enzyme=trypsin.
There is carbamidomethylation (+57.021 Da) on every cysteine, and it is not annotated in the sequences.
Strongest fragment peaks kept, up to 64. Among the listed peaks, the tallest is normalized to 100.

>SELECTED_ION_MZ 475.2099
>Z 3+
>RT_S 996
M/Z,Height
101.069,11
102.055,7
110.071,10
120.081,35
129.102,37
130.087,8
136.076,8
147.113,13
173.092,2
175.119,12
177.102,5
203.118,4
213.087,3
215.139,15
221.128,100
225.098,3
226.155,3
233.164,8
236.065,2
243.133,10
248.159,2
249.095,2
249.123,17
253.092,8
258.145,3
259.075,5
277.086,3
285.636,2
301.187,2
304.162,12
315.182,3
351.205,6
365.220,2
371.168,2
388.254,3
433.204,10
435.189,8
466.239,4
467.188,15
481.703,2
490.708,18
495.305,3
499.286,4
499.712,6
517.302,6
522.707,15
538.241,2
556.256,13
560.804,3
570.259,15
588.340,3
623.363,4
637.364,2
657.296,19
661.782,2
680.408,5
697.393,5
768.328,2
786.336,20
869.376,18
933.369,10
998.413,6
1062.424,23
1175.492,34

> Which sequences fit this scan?
TFLEM[+15.9949]ESHEER
Confidence: confident
Next best: none close

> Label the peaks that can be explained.
imm E at 102.055, imm H at 110.071, imm F at 120.081, y1 at 175.119, internal-LE-CO at 215.139, a2 at 221.128, internal-SH at 225.098, internal-LE at 243.133, b2 at 249.123, internal-EM[+15.9949]-H2O at 259.075, internal-EM[+15.9949] at 277.086, y4++ at 285.636, y2 at 304.162, y3 at 433.204, y7-CH4SO++ at 435.189, y7++ at 467.188, y8-H2O++ at 522.707, y4 at 570.259, y5 at 657.296, y10++ at 661.782, y6-H2O at 768.328, y6 at 786.336, y7-CH4SO at 869.376, y7 at 933.369, y8-CH4SO at 998.413, y8 at 1062.424, y9 at 1175.492